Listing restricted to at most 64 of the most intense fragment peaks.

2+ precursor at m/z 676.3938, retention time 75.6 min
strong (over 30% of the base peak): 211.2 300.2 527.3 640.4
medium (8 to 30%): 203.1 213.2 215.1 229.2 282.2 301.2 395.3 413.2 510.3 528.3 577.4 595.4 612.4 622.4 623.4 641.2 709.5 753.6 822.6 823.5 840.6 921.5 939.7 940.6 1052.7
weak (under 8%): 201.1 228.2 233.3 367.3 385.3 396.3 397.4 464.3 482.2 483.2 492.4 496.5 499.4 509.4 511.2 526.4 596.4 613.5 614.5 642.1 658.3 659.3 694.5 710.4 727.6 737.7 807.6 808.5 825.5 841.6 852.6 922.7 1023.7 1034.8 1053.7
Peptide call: IVSLPDSLNIPLA
ID confidence: good, 95%
Modifications: none
Elemental formula: C62H106N14O19
Theoretical neutral mass: 1350.7759 Da
Error: -2.1 ppm
Matched intensity: 53%
Cleavages seen: 6 of 12
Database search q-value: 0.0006
Termini: one end was not made by the enzyme
Order taken from the database: I1-V2, S3-P5, N9-P11, L12-A13
Fragment matches: y_2 (203.1); b_2 (213.2); b_3-H2O or y_3-H2O (282.2); y_3 or b_3 (300.2); a_4 (385.3); b_4-H2O or y_4-H2O (395.3); y_4 or b_4 (413.2); a_5 (482.2); b_5-H2O (492.4); y_5-H2O (509.4); b_5 (510.3); b_5 isotope (511.2); y_5 (527.3); y_5 isotope (528.3); y_6-NH3 (623.4); y_6 (640.4); b_7-H2O (694.5); y_7-H2O (709.5); y_7 (727.6); b_8-H2O (807.6); b_9-H2O or y_9-H2O (921.5); y_9 or b_9 (939.7); y_10 or b_10 (1052.7)

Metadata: The sample was taken from Arabidopsis thaliana. Digested with trypsin. For these measurements the instrument was Orbitrap Fusion and fragmentation was done by HCD. Low-resolution MS/MS; allow 0.5 m/z on fragment masses.